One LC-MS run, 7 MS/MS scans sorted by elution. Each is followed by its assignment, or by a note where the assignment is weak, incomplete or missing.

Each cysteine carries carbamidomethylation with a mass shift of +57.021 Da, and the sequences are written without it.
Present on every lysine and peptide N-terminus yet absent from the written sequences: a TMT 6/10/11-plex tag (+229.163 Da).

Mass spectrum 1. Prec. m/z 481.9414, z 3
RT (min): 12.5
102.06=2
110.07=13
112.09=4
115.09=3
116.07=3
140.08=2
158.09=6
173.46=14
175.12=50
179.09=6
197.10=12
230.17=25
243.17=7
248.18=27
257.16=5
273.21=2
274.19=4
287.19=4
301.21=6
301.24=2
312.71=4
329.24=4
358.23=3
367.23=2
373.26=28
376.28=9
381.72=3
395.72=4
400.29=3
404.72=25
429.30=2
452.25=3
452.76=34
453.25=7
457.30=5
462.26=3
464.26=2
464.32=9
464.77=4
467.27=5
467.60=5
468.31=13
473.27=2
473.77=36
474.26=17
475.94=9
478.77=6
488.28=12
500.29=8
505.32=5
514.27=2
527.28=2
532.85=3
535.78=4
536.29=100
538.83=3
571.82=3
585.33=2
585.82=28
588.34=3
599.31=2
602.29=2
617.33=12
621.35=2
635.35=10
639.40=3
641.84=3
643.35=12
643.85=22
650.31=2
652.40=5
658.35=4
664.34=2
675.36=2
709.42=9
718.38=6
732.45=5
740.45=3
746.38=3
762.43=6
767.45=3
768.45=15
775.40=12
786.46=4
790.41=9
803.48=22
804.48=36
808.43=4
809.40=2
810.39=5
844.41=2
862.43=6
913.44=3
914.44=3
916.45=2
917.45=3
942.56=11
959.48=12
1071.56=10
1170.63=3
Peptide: VRPSGTEDVVR
ID confidence: almost certain, 99%
Modifications: only the fixed ones
Calculated mass: 1442.8044 Da
Mass error: -1.4 ppm
Explained intensity: 44%
Cleavages seen: 10 of 10
Protein's organism: Homo sapiens
Neutral mass: 1442.802 Da
Order taken from the database: none
Peak labels: 102.06 is E immonium, 112.09 is R-NH3 immonium, 158.09 is y(1)-NH3, 175.12 is y(1), 230.17 is intact tag, 243.17 is b(2)²⁺, 257.16 is y(2)-NH3, 274.19 is y(2), 301.24 is a(1), 329.24 is b(1), 373.26 is y(3), 468.31 is b(2)-NH3, 475.94 is precursor-H2O³⁺, 478.77 is b(7)²⁺, 488.28 is y(4), 527.28 is b(8)-H2O²⁺, 536.29 is b(8)²⁺, 585.82 is b(9)²⁺, 599.31 is y(5)-H2O, 617.33 is y(5), 635.35 is b(10)²⁺, 652.40 is b(4)-NH3, 709.42 is b(5)-NH3, 718.38 is y(6), 775.40 is y(7), 844.41 is y(8)-H2O, 862.43 is y(8), 959.48 is y(9), 1071.56 is b(8), 1170.63 is b(9)

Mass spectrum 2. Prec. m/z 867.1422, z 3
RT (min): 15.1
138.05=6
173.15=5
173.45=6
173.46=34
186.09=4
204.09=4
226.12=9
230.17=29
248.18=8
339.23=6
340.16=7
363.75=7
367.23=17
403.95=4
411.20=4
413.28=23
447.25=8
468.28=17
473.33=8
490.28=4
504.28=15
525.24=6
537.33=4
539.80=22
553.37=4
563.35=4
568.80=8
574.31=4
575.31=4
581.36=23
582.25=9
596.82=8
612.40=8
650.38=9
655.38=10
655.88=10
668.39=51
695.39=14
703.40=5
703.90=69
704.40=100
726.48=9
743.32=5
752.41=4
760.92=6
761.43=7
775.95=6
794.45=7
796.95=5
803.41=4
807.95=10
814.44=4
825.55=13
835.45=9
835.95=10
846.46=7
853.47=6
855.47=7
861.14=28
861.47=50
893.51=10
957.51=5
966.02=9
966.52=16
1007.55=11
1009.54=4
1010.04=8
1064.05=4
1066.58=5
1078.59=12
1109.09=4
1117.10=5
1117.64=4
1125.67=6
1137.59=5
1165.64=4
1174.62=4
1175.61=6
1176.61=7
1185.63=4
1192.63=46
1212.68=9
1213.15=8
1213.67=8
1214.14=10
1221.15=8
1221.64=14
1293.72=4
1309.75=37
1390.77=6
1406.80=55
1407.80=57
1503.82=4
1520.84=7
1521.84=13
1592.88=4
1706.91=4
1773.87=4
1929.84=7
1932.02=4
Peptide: HTLSPQNANPPSGQDVPRPK isolated at M+1
ID confidence: highly likely, 90%
Modifications: only the fixed ones
Calculated mass: 2597.4080 Da
Explained intensity: 77%
Cleavages seen: 14 of 19
Protein's organism: Homo sapiens
Neutral mass: 2598.405 Da (M+1 peak)
Order taken from the database: P5-Q6, G13-D15, P17-R18, P19-K20
Peak labels: 186.09 is internal-NA, 226.12 is internal-PQ, 230.17 is intact tag, 339.23 is a(1), 340.16 is internal-PQN, 363.75 is y(4)²⁺, 367.23 is b(1), 411.20 is internal-PQNA, 413.28 is y(5)²⁺, 447.25 is b(6)²⁺, 468.28 is b(2), 473.33 is y(2), 504.28 is b(7)²⁺, 525.24 is internal-PQNAN, 539.80 is b(8)²⁺, 563.35 is b(3)-H2O, 581.36 is b(3), 582.25 is internal-PPSGQD, 596.82 is b(9)²⁺, 612.40 is y(3)-NH3, 650.38 is b(4)-H2O, 655.38 is y(10)²⁺, 655.88 is y(10)²⁺ iso1, 668.39 is b(4), 695.39 is y(11)-NH3²⁺, 703.90 is y(11)²⁺, 704.40 is y(11)²⁺ iso1, 726.48 is y(4), 752.41 is y(12)-NH3²⁺, 760.92 is y(12)²⁺, 761.43 is y(12)²⁺ iso1, 825.55 is y(5), 861.14 is precursor-NH3³⁺, 861.47 is precursor-NH3³⁺ iso1, 893.51 is b(6), 957.51 is y(16)-NH3²⁺, 966.02 is y(16)²⁺, 966.52 is y(16)²⁺ iso1, 1007.55 is b(7), 1009.54 is y(17)²⁺, 1010.04 is y(17)²⁺ iso1, 1078.59 is b(8), 1125.67 is y(8), 1174.62 is b(9)-H2O, 1175.61 is b(9)-NH3, 1176.61 is b(9)-NH3 iso1, 1192.63 is b(9), 1212.68 is y(9), 1309.75 is y(10), 1406.80 is y(11), 1407.80 is y(11) iso1, 1503.82 is y(12)-NH3, 1520.84 is y(12), 1521.84 is y(12) iso1, 1773.87 is b(15)

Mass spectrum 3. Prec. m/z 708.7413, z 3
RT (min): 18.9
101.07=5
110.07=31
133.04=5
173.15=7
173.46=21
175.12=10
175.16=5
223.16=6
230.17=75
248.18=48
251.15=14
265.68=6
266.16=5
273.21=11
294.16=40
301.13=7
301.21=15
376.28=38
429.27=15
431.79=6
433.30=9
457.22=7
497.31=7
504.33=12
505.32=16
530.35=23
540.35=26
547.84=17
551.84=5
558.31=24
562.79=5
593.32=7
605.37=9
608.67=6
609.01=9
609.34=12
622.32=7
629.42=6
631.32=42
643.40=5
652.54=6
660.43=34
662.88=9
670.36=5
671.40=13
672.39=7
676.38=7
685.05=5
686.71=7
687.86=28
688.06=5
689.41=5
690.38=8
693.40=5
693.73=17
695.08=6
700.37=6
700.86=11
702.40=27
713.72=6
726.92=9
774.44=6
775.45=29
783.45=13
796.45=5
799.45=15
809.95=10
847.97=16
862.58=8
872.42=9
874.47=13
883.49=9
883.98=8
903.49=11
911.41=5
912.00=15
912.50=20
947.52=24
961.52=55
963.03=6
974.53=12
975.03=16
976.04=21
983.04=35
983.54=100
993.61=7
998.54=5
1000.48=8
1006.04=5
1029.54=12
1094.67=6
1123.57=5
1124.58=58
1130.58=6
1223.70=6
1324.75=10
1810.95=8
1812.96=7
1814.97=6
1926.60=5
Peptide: AQELQTETMKEK isolated at M+1
ID confidence: almost certain, 99%
Modifications: only the fixed ones
Calculated mass: 2122.1912 Da
Explained intensity: 32%
Cleavages seen: 11 of 11
Protein's organism: Homo sapiens
Neutral mass: 2123.202 Da (M+1 peak)
Order taken from the database: none
Peak labels: 101.07 is Q immonium, 230.17 is intact tag, 273.21 is a(1), 301.21 is b(1), 376.28 is y(1), 429.27 is b(2), 431.79 is y(3)²⁺, 497.31 is y(4)²⁺, 505.32 is y(2), 547.84 is y(5)²⁺, 558.31 is b(3), 643.40 is a(4), 662.88 is y(7)²⁺, 671.40 is b(4), 702.40 is precursor-H2O³⁺, 726.92 is y(8)²⁺, 774.44 is y(9)-H2O²⁺, 783.45 is y(9)²⁺, 799.45 is b(5), 809.95 is b(10)²⁺, 847.97 is y(10)²⁺, 862.58 is y(3), 874.47 is b(11)²⁺, 903.49 is y(11)-NH3²⁺, 912.00 is y(11)²⁺, 912.50 is y(11)²⁺ iso1, 993.61 is y(4), 1029.54 is b(7), 1094.67 is y(5), 1130.58 is b(8), 1223.70 is y(6), 1324.75 is y(7)

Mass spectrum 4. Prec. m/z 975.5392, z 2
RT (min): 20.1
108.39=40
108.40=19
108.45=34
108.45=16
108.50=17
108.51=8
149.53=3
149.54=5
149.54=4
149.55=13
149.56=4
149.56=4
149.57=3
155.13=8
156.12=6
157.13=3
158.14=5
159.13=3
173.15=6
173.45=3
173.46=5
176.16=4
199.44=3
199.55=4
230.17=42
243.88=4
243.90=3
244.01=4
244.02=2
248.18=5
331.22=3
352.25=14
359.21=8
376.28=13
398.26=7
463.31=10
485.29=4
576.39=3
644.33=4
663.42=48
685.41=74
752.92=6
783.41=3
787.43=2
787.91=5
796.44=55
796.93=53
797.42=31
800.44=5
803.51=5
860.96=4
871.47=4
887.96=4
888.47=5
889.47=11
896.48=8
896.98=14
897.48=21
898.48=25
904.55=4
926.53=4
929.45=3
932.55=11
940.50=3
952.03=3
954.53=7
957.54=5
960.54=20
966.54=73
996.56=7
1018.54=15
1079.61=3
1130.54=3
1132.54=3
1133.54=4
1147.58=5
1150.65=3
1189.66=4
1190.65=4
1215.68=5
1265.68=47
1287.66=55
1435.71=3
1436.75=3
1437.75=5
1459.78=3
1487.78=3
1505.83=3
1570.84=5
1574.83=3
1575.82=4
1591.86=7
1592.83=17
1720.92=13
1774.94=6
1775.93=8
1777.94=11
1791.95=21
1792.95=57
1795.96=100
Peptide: ESKEFADSISK with a sodium ion in place of a proton (+21.982 Da) (unlocalised)
ID confidence: highly likely, 90%
Protein's organism: Homo sapiens
Neutral mass: 1949.064 Da
Peak labels: 230.17 is intact tag, 331.22 is a(1), 359.21 is b(1), 376.28 is y(1), 463.31 is y(2), 576.39 is y(3), 644.33 is b(7)²⁺, 663.42 is y(4), 752.92 is y(9)²⁺, 783.41 is y(5)-NH3, 787.43 is y(10)-H2O²⁺, 787.91 is b(10)²⁺, 796.44 is y(10)²⁺, 800.44 is y(5), 803.51 is b(3), 871.47 is y(6), 904.55 is a(4), 932.55 is b(4), 966.54 is precursor-H2O²⁺, 1018.54 is y(7), 1079.61 is b(5), 1147.58 is y(8), 1150.65 is b(6), 1287.66 is b(7), 1459.78 is a(9), 1487.78 is b(9), 1574.83 is b(10), 1575.82 is b(10) iso1, 1591.86 is y(10)

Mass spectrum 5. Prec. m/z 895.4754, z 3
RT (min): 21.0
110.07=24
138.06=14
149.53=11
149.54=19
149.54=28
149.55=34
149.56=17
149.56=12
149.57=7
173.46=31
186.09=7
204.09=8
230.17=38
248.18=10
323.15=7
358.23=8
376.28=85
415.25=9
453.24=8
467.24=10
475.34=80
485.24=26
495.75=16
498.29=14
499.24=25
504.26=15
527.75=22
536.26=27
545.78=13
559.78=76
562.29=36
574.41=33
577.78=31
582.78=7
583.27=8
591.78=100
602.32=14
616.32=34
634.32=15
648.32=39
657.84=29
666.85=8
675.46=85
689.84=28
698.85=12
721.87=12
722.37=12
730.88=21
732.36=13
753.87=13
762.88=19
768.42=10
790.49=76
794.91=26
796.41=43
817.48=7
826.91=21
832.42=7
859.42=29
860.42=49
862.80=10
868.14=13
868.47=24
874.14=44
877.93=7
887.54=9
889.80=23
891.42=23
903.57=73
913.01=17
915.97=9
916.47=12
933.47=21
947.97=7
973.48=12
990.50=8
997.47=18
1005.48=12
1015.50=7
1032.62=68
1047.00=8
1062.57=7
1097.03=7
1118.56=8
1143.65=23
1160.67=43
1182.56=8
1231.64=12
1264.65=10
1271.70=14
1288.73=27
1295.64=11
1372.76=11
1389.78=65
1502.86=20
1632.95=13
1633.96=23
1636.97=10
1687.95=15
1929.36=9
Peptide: GAGM[Oxidation]P[Oxidation]GQHGQITQQELDTVVK
ID confidence: more likely than not, 75%
Neutral mass: 2683.404 Da
Peak labels: 110.07 is H immonium, 186.09 is internal-GQ, 230.17 is intact tag, 323.15 is internal-GQH, 358.23 is b(2), 376.28 is y(1), 415.25 is b(3), 475.34 is y(2), 498.29 is b(4)-CH4SO, 499.24 is b(8)²⁺, 527.75 is b(9)²⁺, 562.29 is b(4), 574.41 is y(3), 582.78 is b(10)-H2O²⁺, 583.27 is b(10)-H2O²⁺ iso1, 591.78 is b(10)²⁺, 648.32 is b(11)²⁺, 675.46 is y(4), 689.84 is b(12)-H2O²⁺, 698.85 is b(12)²⁺, 732.36 is b(6), 753.87 is b(13)-H2O²⁺, 762.88 is b(13)²⁺, 790.49 is y(5), 796.41 is b(7)-CH4SO, 826.91 is b(14)²⁺, 832.42 is a(7), 860.42 is b(7), 874.14 is precursor-CH4SO³⁺, 889.80 is precursor-NH3³⁺, 891.42 is b(15)²⁺, 903.57 is y(6), 913.01 is y(14)²⁺, 933.47 is b(8)-CH4SO, 947.97 is b(16)²⁺, 990.50 is b(9)-CH4SO, 997.47 is b(8), 1005.48 is b(17)²⁺, 1032.62 is y(7), 1047.00 is b(18)-H2O²⁺, 1097.03 is b(19)-NH3²⁺, 1118.56 is b(10)-CH4SO, 1143.65 is y(8)-NH3, 1160.67 is y(8), 1182.56 is b(10), 1231.64 is b(11)-CH4SO, 1271.70 is y(9)-NH3, 1288.73 is y(9), 1295.64 is b(11), 1372.76 is y(10)-NH3, 1389.78 is y(10), 1502.86 is y(11), 1687.95 is y(13)

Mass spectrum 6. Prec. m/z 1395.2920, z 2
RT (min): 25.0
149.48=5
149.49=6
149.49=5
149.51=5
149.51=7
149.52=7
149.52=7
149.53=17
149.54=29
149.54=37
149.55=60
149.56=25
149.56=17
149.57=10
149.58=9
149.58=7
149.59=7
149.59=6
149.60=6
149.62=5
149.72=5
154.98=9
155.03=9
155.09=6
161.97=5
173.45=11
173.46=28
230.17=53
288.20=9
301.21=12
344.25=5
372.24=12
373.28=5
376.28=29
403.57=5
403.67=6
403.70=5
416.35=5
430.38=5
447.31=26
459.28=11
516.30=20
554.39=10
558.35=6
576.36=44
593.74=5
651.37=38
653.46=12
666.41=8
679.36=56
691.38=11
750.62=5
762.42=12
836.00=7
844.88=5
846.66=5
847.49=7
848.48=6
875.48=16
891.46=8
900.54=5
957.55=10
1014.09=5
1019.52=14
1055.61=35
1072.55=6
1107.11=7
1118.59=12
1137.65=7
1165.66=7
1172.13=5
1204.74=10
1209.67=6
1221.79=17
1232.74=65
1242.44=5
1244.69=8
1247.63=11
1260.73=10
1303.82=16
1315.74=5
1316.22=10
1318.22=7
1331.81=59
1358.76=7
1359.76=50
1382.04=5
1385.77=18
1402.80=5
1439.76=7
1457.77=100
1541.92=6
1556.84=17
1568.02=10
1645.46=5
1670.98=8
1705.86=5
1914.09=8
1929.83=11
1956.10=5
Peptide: AASGYPVKVPLEVQEADEAK isolated at M+1
ID confidence: almost certain, 99%
Modifications: only the fixed ones
Calculated mass: 2787.5627 Da
Explained intensity: 56%
Cleavages seen: 17 of 19
Protein's organism: Homo sapiens
Neutral mass: 2788.569 Da (M+1 peak)
Order taken from the database: P6-V7, P10-L11
Peak labels: 230.17 is intact tag, 301.21 is b(1), 344.25 is a(2), 372.24 is b(2), 376.28 is y(1), 447.31 is y(2), 459.28 is b(3), 516.30 is b(4), 554.39 is internal-PVK, 558.35 is y(3)-H2O, 576.36 is y(3), 651.37 is a(5), 653.46 is internal-PVKV, 679.36 is b(5), 691.38 is y(4), 762.42 is y(5), 836.00 is b(12)²⁺, 847.49 is a(7), 875.48 is b(7), 891.46 is y(6), 957.55 is y(13)²⁺, 1014.09 is b(15)²⁺, 1019.52 is y(7), 1055.61 is y(15)²⁺, 1107.11 is b(17)²⁺, 1118.59 is y(8), 1165.66 is y(17)²⁺, 1232.74 is b(8), 1244.69 is y(19)²⁺, 1247.63 is y(9), 1303.82 is a(9), 1331.81 is b(9), 1385.77 is precursor-H2O²⁺, 1439.76 is y(11)-H2O, 1457.77 is y(11), 1556.84 is y(12), 1670.98 is b(12), 1914.09 is y(13)

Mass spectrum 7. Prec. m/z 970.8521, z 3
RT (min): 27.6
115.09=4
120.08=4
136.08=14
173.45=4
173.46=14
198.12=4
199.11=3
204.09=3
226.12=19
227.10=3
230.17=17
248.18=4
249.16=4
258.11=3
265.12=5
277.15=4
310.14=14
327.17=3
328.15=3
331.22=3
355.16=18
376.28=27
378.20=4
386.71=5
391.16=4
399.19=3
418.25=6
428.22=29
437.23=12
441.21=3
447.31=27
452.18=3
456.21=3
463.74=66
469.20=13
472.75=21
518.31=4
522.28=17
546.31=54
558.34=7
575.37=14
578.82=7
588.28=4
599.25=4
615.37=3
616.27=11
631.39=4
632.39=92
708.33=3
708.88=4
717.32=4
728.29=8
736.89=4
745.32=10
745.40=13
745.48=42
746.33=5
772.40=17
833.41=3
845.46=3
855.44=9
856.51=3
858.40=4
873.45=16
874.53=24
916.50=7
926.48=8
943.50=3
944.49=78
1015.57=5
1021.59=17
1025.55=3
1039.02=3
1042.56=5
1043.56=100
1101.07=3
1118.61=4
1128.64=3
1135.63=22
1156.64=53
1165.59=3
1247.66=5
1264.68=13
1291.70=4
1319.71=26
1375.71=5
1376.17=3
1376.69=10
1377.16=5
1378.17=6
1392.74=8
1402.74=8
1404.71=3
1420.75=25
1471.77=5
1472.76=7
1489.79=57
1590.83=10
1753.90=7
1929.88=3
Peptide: TSQPETAVIYTPQENFEIGQAK isolated at M+1
ID confidence: almost certain, 99%
Modifications: only the fixed ones
Calculated mass: 2908.5224 Da
Explained intensity: 78%
Cleavages seen: 20 of 21
Protein's organism: Homo sapiens
Neutral mass: 2909.534 Da (M+1 peak)
Order taken from the database: P4-E5
Peak labels: 120.08 is F immonium, 136.08 is Y immonium, 198.12 is internal-QP-CO, 199.11 is internal-TP, 226.12 is internal-QP, 227.10 is internal-PE, 230.17 is intact tag, 249.16 is internal-IY-CO, 258.11 is internal-QE, 265.12 is internal-YT, 277.15 is internal-IY, 310.14 is internal-PET-H2O, 327.17 is internal-TPQ, 328.15 is internal-PET, 331.22 is b(1), 355.16 is internal-QPE, 376.28 is y(1), 378.20 is internal-IYT, 391.16 is internal-ENF, 399.19 is internal-PETA, 418.25 is b(2), 447.31 is y(2), 456.21 is internal-QPET, 469.20 is internal-PQEN, 518.31 is a(3), 546.31 is b(3), 558.34 is y(3)-NH3, 575.37 is y(3), 615.37 is y(4)-NH3, 616.27 is internal-PQENF, 632.39 is y(4), 736.89 is y(11)-NH3²⁺, 745.32 is internal-PQENFE, 745.40 is y(11)²⁺, 745.48 is y(5), 772.40 is b(5), 845.46 is a(6), 855.44 is b(6)-H2O, 856.51 is y(6)-H2O, 873.45 is b(6), 874.53 is y(6), 916.50 is a(7), 926.48 is b(7)-H2O, 944.49 is b(7), 1015.57 is a(8), 1021.59 is y(7), 1025.55 is b(8)-H2O, 1043.56 is b(8), 1118.61 is y(8)-NH3, 1128.64 is a(9), 1135.63 is y(8), 1156.64 is b(9), 1247.66 is y(9)-NH3, 1264.68 is y(9), 1291.70 is a(10), 1319.71 is b(10), 1375.71 is y(10)-NH3, 1392.74 is y(10), 1402.74 is b(11)-H2O, 1420.75 is b(11), 1471.77 is y(11)-H2O, 1472.76 is y(11)-NH3, 1489.79 is y(11), 1590.83 is y(12), 1753.90 is y(13)

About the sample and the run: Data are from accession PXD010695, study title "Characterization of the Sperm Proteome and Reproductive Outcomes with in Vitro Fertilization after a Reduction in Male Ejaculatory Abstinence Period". This one is from Homo sapiens. Proteolysis was carried out with trypsin. The instrument in this experiment was Orbitrap Fusion; ions were fragmented by HCD.